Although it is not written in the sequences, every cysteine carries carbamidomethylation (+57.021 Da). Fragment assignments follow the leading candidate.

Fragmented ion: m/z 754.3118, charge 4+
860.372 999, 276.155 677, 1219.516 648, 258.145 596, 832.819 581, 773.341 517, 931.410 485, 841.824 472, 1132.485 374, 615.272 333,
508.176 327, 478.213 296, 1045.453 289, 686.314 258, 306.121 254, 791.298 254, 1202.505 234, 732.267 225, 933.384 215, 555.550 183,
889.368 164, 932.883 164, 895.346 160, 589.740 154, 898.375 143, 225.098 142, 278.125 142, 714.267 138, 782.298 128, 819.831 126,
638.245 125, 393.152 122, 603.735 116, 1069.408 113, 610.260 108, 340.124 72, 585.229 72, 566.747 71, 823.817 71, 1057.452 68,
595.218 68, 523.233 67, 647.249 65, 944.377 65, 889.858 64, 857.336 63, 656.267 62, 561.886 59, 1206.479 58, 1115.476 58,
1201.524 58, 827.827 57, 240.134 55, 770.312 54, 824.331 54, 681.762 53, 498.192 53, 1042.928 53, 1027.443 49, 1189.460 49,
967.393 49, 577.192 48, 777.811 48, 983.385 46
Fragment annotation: y(2) +EK (276.155) | y(4) +SD (478.213) | y(5) +H (615.272) | y(6) +A (686.314) | y(7) +S (773.341) | y(8) +S (860.372) | y(9) +A (931.410) | y(10) +N (1045.453) | y(10) 2+ (523.233) | y(11) +S (1132.485) | y(11) 2+ (566.747) | y(12) +S (1219.516) | y(12) 2+ (610.260) | b(3) +(-17.03)-QGH (306.121) | b(4) +S (393.152) | b(5) +D (508.176) | b(6) +S (595.218) | b(7) +H (732.267) | b(8) +Y (895.346) | b(10) +SS (1069.408) | b(11) 2+ +H (603.735) | b(12) 2+ +S (647.249) | b(15) 2+ +SSN (791.298) | b(16) 2+ +T (841.824) | b(17) 2+ +L (898.375) | y(2)-H2O (258.145) | y(10)-H2O (1027.443) | y(11)-NH3 (1115.476) | y(12)-H2O (1201.524) | y(12)-NH3 (1202.505) | b(6)-H2O (577.192) | b(7)-H2O (714.267) | b(12)-H2O 2+ (638.245) | b(13)-H2O 2+ (681.762) | b(15)-H2O 2+ (782.298) | b(16)-H2O 2+ (832.819) | b(17)-H2O 2+ (889.368) | b(17)-NH3 2+ (889.858) | b(18)-H2O 2+ (932.883) | b(18)-NH3 2+ (933.384) | a(3) (278.125) | int(HS) (225.098) | int(HSD) (340.124)
Assignment: (-17.03)-QGHSDSHYSSHSSSNTLSSNASSAHSDEK - 99%
Modifications: cyclisation to pyroglutamate on the N-terminus | Calculated monoisotopic mass: 3013.2306 Da | Share of listed intensity explained: 87% | Bond coverage: 21 of 28

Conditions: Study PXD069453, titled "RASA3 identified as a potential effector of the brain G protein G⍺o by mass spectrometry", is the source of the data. The sample was taken from Mus musculus. The sample: material: whole brain lysate immunoprecipitate; treatment: anti-Gαo IP, GDP; dose: 100 µM nucleotide; extract: gel plug in-gel tryptic digest. Protein digestion was performed with trypsin. Mass spectrometer used: Q Exactive Plus.